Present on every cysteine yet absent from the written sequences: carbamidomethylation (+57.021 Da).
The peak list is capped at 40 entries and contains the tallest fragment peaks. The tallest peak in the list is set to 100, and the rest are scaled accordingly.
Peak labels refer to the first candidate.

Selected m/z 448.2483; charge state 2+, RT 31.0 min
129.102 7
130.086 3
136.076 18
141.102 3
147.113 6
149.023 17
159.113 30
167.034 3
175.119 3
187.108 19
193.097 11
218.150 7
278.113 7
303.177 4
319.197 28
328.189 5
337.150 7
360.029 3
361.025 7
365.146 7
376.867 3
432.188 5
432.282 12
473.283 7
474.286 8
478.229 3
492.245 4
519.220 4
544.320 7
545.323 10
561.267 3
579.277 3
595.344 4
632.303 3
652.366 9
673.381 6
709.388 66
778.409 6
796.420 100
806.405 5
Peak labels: y1-H2O 129.102 | y1-NH3 130.086 | immonium Y 136.076 | y1 147.113 | a2 159.113 | b2 187.108 | y2 218.150 | GGY internal 278.113 | y3 319.197 | SGGY internal 365.146 | y4 432.282 | y5 595.344 | y6 652.366 | y7 709.388 | y8-H2O 778.409 | y8 796.420
Assignment: VSGGYITAK (0.99)
Precursor mass error: +1.1 ppm | Observed mass: 894.482 Da | Residues whose order the peaks leave open: none

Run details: For digestion, trypsin was used. Data acquired on Q Exactive HF.